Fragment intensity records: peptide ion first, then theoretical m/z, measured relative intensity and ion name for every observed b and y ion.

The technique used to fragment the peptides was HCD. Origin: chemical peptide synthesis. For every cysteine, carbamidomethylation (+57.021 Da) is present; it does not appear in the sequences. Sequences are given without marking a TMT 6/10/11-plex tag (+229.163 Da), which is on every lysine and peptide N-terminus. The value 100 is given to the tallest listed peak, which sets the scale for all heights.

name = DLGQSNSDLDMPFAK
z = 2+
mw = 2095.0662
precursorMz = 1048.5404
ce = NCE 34
m/z           norm. int. %  ion
345.197       54            b1
376.276       55            y1
447.313       37            y2
458.281       29            b2
515.303       19            b3
594.381       6             y3
643.361       32            b4
691.434       100           y4
730.393       15            b5
822.474       82            y5
844.436       14            b6
931.468       6             b7
937.501       14            y6
1046.495      45            b8
1050.586      28            y7
1159.579      10            b9
1165.612      5             y8
1252.645      7             y9
1274.606      66            b10
1366.687      4             y10
1405.647      22            b11
1453.719      7             y11
1502.699      1             b12
1638.799      5             y13
1649.768      3             b13
1720.805      3             b14
1751.884      3             y14

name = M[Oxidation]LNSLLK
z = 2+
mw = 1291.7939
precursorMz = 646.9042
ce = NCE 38
m/z           norm. int. %  ion
376.276       100           y1
377.206       29            b1
489.360       50            y2
602.444       29            y3
689.476       29            y4
803.519       29            y5
916.603       29            y6

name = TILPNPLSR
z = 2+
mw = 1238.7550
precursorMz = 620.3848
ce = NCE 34
m/z           norm. int. %  ion
175.119       67            y1
262.151       9             y2
331.218       63            b1
444.302       60            b2
472.288       15            y4
557.386       100           b3
586.331       2             y5
654.439       2             b4
683.383       60            y6
768.482       73            b5
796.468       27            y7
909.552       27            y8
978.619       8             b7
1065.651      12            b8

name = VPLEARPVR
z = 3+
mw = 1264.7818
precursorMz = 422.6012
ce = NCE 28
m/z           norm. int. %  ion
175.119       6             y1
299.693       100           y5^2+
329.239       17            b1
371.240       7             y3
448.282       4             b6^2+
469.283       10            y8^2+
539.375       5             b3
546.342       5             b8^2+
668.418       16            b4

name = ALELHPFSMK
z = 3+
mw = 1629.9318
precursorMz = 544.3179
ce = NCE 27
m/z           norm. int. %  ion
376.276       12            y1
397.242       51            b5^2+
414.291       2             b2
419.738       100           y5^2+
445.768       5             b6^2+
488.268       4             y6^2+
507.316       9             y2
519.303       12            b7^2+
543.334       26            b3
562.819       5             b8^2+
594.348       37            y3
656.418       39            b4
741.417       13            y4
793.477       42            b5
838.469       39            y5

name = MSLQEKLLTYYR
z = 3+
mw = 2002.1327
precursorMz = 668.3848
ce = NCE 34
m/z           norm. int. %  ion
175.119       100           y1
361.211       33            b1
448.243       22            b2
501.246       11            y3
561.327       22            b3
588.347       78            b6^2+
593.363       56            y7^2+
602.293       22            y4
644.889       78            b7^2+
657.885       11            y8^2+
689.385       11            b4
701.431       78            b8^2+
715.377       11            y5
721.914       22            y9^2+
751.954       67            b9^2+
778.456       11            y10^2+
818.428       22            b5
821.972       44            y11^2+
828.461       11            y6
833.486       33            b10^2+
915.018       33            b11^2+

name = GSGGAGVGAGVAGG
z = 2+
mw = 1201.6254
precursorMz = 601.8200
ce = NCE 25
m/z           norm. int. %  ion
133.061       4             y2
204.098       31            y3
303.166       4             y4
360.188       7             y5
431.225       4             y6
488.246       18            y7
559.304       7             b5
616.325       20            b6
715.394       60            b7
772.415       22            b8
843.452       33            b9
900.474       100           b10
999.542       33            b11

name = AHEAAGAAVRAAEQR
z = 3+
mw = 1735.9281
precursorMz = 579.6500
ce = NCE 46
m/z           norm. int. %  ion
175.119       100           y1
219.637       26            b2^2+
284.158       95            b3^2+
301.207       53            b1
303.178       52            y2
319.677       76            b4^2+
355.195       23            b5^2+
365.701       3             y6^2+
383.706       77            b6^2+
415.236       3             y7^2+
419.224       23            b7^2+
432.220       6             y3
438.266       77            b2
450.754       3             y8^2+
454.743       9             b8^2+
503.257       14            y4
504.277       3             b9^2+
514.783       3             y10^2+
550.302       4             y11^2+
567.309       30            b3
574.294       41            y5
582.328       4             b10^2+
585.821       21            y12^2+
638.346       20            b4
650.342       13            y13^2+
709.383       9             b5
717.886       8             b13^2+
718.871       13            y14^2+
766.405       13            b6
837.442       10            b7
908.479       4             b8
1028.560      3             y10